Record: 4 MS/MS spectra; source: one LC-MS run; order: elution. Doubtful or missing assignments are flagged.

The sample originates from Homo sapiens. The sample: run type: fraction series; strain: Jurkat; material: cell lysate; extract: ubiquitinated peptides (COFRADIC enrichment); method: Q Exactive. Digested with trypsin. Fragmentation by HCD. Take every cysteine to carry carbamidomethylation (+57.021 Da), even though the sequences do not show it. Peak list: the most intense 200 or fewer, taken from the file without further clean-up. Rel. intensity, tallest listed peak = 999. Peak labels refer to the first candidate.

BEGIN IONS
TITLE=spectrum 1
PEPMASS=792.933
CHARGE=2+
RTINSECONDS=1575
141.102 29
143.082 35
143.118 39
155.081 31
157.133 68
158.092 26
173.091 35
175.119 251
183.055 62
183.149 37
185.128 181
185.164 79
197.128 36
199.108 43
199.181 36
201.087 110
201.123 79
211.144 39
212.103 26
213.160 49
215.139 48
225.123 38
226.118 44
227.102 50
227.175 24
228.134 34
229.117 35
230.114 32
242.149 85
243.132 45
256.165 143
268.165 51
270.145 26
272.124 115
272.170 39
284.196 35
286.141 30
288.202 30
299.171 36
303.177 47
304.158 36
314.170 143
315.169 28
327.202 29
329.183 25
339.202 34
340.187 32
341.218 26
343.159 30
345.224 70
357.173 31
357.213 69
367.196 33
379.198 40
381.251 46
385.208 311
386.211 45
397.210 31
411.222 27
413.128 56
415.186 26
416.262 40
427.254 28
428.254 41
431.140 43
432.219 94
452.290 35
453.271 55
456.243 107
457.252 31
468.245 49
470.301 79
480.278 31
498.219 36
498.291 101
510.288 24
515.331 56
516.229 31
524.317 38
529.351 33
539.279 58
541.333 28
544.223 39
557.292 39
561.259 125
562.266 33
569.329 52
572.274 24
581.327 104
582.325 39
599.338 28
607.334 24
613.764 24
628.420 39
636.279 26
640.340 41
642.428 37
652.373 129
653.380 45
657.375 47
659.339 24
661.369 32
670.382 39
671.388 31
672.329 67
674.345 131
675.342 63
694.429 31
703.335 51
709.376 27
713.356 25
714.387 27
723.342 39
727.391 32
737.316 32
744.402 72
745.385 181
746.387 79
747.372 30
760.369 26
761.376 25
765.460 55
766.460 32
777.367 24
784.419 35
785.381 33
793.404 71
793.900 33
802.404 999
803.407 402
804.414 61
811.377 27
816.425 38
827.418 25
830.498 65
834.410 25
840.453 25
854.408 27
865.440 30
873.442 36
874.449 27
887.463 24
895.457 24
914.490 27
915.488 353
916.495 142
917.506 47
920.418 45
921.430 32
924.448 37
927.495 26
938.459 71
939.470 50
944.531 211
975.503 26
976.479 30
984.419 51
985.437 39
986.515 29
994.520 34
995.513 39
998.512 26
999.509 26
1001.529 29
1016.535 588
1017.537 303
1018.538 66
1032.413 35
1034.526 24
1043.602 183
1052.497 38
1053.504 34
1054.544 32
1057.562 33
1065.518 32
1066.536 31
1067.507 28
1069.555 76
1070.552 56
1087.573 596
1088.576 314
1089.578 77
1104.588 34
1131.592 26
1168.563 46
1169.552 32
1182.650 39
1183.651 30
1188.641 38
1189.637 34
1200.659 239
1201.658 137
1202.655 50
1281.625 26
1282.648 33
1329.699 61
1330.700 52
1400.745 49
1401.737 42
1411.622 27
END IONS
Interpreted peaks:
175.119 → y(1) +R
303.177 → y(2) +Q
432.219 → y(3) +Q[+0.9840]
561.259 → y(4) +E
674.345 → y(5) +L
745.385 → y(6) +A
802.404 → y(7) +G
915.488 → y(8) +L
1016.535 → y(9) +T
1087.573 → y(10) +A
1200.659 → y(11) +L
1329.699 → y(12) +E
1400.745 → y(13) +A
185.128 → b(2) +LA
256.165 → b(3) +A
385.208 → b(4) +E
498.291 → b(5) +L
569.329 → b(6) +A
670.382 → b(7) +T
158.092 → y(1)-NH3
785.381 → y(7)-NH3
1069.555 → y(10)-H2O
1182.650 → y(11)-H2O
727.391 → y(14)-H2O^2
367.196 → b(4)-H2O
480.278 → b(5)-H2O
157.133 → a(2)
357.213 → a(4)
541.333 → a(6)
784.419 → precursor-NH3^2
143.082 → internal AA
155.081 → internal AT-H2O
173.091 → internal AT
197.128 → internal TL-H2O
201.087 → internal AE
215.139 → internal TL
225.123 → internal EL-H2O
242.149 → internal LGA
243.132 → internal EL
272.124 → internal AAE
314.170 → internal AEL
386.211 → b(4) isotope
562.266 → y(4) isotope
671.388 → b(7) isotope
746.387 → y(6) isotope
803.407 → y(7) isotope
804.414 → y(7) 2nd isotope
916.495 → y(8) isotope
917.506 → y(8) 2nd isotope
1017.537 → y(9) isotope
1018.538 → y(9) 2nd isotope
1070.552 → y(10)-H2O isotope
1088.576 → y(10) isotope
1089.578 → y(10) 2nd isotope
1183.651 → y(11)-H2O isotope
1201.658 → y(11) isotope
1202.655 → y(11) 2nd isotope
1330.700 → y(12) isotope
1401.737 → y(13) isotope
Peptide matches: {"LAAELATLGALEQ[+0.9840]QR": "75%", "LAAELATLGALEQQ[+0.9840]R": "20%"}

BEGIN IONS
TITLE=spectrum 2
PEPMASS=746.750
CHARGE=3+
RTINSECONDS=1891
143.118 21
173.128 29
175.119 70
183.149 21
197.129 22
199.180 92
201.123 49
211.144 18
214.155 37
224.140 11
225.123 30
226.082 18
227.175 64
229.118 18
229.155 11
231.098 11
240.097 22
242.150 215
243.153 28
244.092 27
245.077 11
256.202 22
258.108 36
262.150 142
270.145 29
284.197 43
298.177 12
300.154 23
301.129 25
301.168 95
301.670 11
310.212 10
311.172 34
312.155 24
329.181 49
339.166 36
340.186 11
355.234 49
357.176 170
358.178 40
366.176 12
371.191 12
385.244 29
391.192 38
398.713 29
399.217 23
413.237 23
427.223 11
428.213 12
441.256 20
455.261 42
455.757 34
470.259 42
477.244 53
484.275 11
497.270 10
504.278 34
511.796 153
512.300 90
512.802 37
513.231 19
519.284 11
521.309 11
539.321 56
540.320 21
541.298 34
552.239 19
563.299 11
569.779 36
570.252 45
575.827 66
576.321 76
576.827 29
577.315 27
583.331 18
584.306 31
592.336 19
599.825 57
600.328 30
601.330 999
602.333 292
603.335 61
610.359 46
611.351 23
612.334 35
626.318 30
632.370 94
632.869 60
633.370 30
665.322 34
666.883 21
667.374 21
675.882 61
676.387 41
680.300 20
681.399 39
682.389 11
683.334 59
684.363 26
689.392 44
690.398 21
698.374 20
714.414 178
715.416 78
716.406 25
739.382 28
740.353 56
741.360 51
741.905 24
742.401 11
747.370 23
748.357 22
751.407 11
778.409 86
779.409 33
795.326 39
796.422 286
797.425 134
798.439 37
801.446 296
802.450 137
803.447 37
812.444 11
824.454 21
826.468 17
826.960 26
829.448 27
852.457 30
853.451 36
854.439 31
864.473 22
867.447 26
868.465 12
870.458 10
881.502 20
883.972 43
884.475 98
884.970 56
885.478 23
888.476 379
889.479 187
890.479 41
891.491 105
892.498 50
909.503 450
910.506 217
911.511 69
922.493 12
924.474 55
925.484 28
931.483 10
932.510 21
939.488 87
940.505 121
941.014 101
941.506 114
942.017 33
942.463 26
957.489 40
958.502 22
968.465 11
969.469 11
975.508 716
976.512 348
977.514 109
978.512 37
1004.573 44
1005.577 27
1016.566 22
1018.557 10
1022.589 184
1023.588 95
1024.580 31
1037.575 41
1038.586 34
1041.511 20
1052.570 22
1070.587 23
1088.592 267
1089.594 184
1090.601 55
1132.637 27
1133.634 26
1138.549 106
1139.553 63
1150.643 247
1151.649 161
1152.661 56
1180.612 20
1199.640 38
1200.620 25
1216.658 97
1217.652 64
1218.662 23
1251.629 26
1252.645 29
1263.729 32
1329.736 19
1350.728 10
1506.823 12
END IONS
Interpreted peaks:
175.119 → y(1) +R
262.150 → y(2) +S
391.192 → y(3) +Q[+0.9840]
504.278 → y(4) +L
601.330 → y(5) +P
301.168 → y(5)^2
714.414 → y(6) +L
801.446 → y(7) +S
888.476 → y(8) +S
975.508 → y(9) +S
1088.592 → y(10) +L
1216.658 → y(11) +Q
1329.736 → y(12) +L
227.175 → b(2) +LL
284.197 → b(3) +G
539.321 → b(6) +PSA
610.359 → b(7) +A
681.399 → b(8) +A
796.422 → b(9) +D
909.503 → b(10) +I
1022.589 → b(11) +L
1150.643 → b(12) +Q
1263.729 → b(13) +L
584.306 → y(5)-NH3
1070.587 → y(10)-H2O
599.825 → y(11)-H2O^2
521.309 → b(6)-H2O
778.409 → b(9)-H2O
891.491 → b(10)-H2O
1004.573 → b(11)-H2O
1132.637 → b(12)-H2O
1506.823 → b(16)-H2O
199.180 → a(2)
256.202 → a(3)
881.502 → a(10)
173.128 → internal LS-CO
183.149 → internal LP-CO
201.123 → internal LS
211.144 → internal LP
214.155 → internal LQ-CO
229.118 → internal DI
242.150 → internal LQ
258.108 → internal AAD
298.177 → internal SLP
300.154 → internal ADI
311.172 → internal QLS-H2O
329.181 → internal QLS
340.186 → internal PLQ[+0.9840]
355.234 → internal ILQ
371.191 → internal AADI
413.237 → internal ADIL
470.259 → internal DILQ
513.231 → internal PSAAAD
243.153 → internal LQ isotope
301.670 → y(5)^2 isotope
540.320 → b(6) isotope
600.328 → y(11)-H2O^2 isotope
602.333 → y(5) isotope
603.335 → y(5) 2nd isotope
715.416 → y(6) isotope
779.409 → b(9)-H2O isotope
797.425 → b(9) isotope
802.450 → y(7) isotope
803.447 → y(7) 2nd isotope
889.479 → y(8) isotope
890.479 → y(8) 2nd isotope
892.498 → b(10)-H2O isotope
910.506 → b(10) isotope
911.511 → b(10) 2nd isotope
976.512 → y(9) isotope
977.514 → y(9) 2nd isotope
978.512 → y(9) 3rd isotope
1005.577 → b(11)-H2O isotope
1023.588 → b(11) isotope
1089.594 → y(10) isotope
1090.601 → y(10) 2nd isotope
1133.634 → b(12)-H2O isotope
1151.649 → b(12) isotope
1152.661 → b(12) 2nd isotope
1217.652 → y(11) isotope
1218.662 → y(11) 2nd isotope
Peptide matches: {"LLGPSAAADILQLSSSLPLQ[+0.9840]SR": "99%"}
Calculated monoisotopic mass: 2237.2267 Da

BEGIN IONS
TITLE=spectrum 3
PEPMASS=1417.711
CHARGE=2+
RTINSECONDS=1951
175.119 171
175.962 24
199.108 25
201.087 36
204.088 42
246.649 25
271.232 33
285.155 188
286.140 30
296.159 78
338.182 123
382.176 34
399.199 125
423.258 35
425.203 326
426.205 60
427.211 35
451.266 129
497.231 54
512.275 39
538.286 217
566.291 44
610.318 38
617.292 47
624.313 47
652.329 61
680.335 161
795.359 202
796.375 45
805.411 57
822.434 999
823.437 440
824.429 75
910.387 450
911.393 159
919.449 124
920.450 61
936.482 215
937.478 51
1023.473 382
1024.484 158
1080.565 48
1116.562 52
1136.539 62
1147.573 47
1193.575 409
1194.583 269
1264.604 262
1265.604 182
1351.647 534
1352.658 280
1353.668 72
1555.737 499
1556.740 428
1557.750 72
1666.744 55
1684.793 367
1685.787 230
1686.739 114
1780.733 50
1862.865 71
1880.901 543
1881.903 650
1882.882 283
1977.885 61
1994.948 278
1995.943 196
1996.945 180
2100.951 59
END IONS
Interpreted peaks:
175.119 → y(1) +R
338.182 → y(2) +Y
451.266 → y(3) +L
566.291 → y(4) +D
680.335 → y(5) +N
795.359 → y(6) +D
910.387 → y(7) +D
1023.473 → y(8) +I
1193.575 → y(10) +GL
1264.604 → y(11) +A
1351.647 → y(12) +S
1555.737 → y(14) +GF
1684.793 → y(15) +E
1880.901 → y(17) +PV
1994.948 → y(18) +N
296.159 → b(3)-NH3
425.203 → b(4)-NH3
538.286 → b(5)-NH3
652.329 → b(6)-NH3
936.482 → b(8)-H2O
201.087 → internal AE
286.140 → internal VEG
617.292 → internal PVEGFS
426.205 → b(4)-NH3 isotope
427.211 → b(4)-NH3 2nd isotope
911.393 → y(7) isotope
937.478 → b(8)-H2O isotope
1024.484 → y(8) isotope
1194.583 → y(10) isotope
1265.604 → y(11) isotope
1352.658 → y(12) isotope
1353.668 → y(12) 2nd isotope
1556.740 → y(14) isotope
1557.750 → y(14) 2nd isotope
1685.787 → y(15) isotope
1881.903 → y(17) isotope
1995.943 → y(18) isotope
1996.945 → y(18) 2nd isotope
Peptide matches: {"QLAELNK[+43.0058]NPVEGFSAGLIDDNDLYR": "90%"}
Calculated monoisotopic mass: 2833.3883 Da

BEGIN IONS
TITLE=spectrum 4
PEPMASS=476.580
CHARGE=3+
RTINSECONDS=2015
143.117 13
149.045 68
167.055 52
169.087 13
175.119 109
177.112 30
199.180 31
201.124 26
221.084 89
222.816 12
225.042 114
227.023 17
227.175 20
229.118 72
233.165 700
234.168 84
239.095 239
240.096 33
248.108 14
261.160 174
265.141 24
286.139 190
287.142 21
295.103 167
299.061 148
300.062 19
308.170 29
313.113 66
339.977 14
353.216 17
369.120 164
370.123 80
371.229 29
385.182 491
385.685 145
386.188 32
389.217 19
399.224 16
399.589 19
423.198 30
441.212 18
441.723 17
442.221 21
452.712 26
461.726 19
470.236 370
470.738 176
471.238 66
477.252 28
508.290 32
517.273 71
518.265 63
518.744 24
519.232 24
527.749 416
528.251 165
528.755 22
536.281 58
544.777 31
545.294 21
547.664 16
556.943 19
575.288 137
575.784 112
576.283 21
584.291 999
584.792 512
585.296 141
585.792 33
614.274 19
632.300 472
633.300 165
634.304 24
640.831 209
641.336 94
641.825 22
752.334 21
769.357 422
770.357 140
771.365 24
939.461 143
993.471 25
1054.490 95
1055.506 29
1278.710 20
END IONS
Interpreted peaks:
175.119 → y(1) +R
389.217 → y(3) +VN[+0.9840]
632.300 → y(5) +NE
769.357 → y(6) +H
385.182 → y(6)^2
441.723 → y(7)^2 +L
939.461 → y(8) +G
470.236 → y(8)^2
1054.490 → y(9) +D
527.749 → y(9)^2
584.291 → y(10)^2 +L
640.831 → y(11)^2 +L
261.160 → b(2) +FL
752.334 → y(6)-NH3
461.726 → y(8)-NH3^2
518.744 → y(9)-H2O^2
519.232 → y(9)-NH3^2
575.288 → y(10)-H2O^2
233.165 → a(2)
199.180 → internal LL-CO
201.124 → internal LD-CO
227.175 → internal LL
229.118 → internal LD
286.139 → internal LDG
308.170 → internal GLH
399.224 → internal LLDG
423.198 → internal DGLH
234.168 → a(2) isotope
287.142 → internal LDG isotope
385.685 → y(6)^2 isotope
386.188 → y(6)^2 2nd isotope
470.738 → y(8)^2 isotope
471.238 → y(8)^2 2nd isotope
528.251 → y(9)^2 isotope
528.755 → y(9)^2 2nd isotope
584.792 → y(10)^2 isotope
585.296 → y(10)^2 2nd isotope
585.792 → y(10)^2 3rd isotope
633.300 → y(5) isotope
634.304 → y(5) 2nd isotope
641.336 → y(11)^2 isotope
770.357 → y(6) isotope
771.365 → y(6) 2nd isotope
Peptide matches: {"FLLDGLHNEVN[+0.9840]R": "85%", "FLLDGLHN[+0.9840]EVNR": "10%"}
Calculated monoisotopic mass: 1426.7205 Da